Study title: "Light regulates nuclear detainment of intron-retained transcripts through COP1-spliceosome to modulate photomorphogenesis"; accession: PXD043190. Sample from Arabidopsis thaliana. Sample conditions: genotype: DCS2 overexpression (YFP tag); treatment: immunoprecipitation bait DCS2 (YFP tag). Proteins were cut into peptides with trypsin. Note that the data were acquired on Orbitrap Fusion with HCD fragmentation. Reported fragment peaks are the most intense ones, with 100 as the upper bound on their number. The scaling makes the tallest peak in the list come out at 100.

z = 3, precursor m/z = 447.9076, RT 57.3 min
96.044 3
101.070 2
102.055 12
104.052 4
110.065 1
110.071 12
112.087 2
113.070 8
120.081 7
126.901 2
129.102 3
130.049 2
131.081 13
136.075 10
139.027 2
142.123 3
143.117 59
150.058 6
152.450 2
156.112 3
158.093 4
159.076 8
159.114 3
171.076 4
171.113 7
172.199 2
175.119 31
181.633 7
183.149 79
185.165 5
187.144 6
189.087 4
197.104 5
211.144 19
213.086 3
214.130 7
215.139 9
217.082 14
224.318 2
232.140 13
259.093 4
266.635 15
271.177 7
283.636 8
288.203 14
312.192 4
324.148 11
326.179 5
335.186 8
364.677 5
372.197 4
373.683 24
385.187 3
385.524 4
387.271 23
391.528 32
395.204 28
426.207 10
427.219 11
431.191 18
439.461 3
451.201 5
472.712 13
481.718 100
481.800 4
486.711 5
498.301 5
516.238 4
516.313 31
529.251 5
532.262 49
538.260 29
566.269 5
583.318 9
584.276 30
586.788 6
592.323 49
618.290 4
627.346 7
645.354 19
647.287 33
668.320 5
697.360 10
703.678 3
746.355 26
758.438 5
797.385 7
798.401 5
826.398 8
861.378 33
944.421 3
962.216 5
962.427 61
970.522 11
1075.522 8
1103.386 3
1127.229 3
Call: GTGRPDLEEVLR
Certainty: firm, 99%
Mass error: -2.9 ppm
Bond coverage: 8 of 11
Stretches of unproven order: G1-T2, G3-R4, P5-D6
Fragment ions:
ion	m/z
y1	175.12
y2	288.20
y3	387.27
y4	516.31
y5	645.35
y6	758.44
y8	970.52
y10^2	592.32
b2	159.08
b4	372.20
b6	584.28
b7	697.36
b8	826.40
y1-NH3	158.09
y2-NH3	271.18
y4-H2O	498.30
y5-H2O	627.35
y10-H2O^2	583.32
b6-H2O	566.27
b6-H2O^2	283.64
a2	131.08
int GRPD	426.21
Imm-E	102.06
Imm-R-NH3	112.09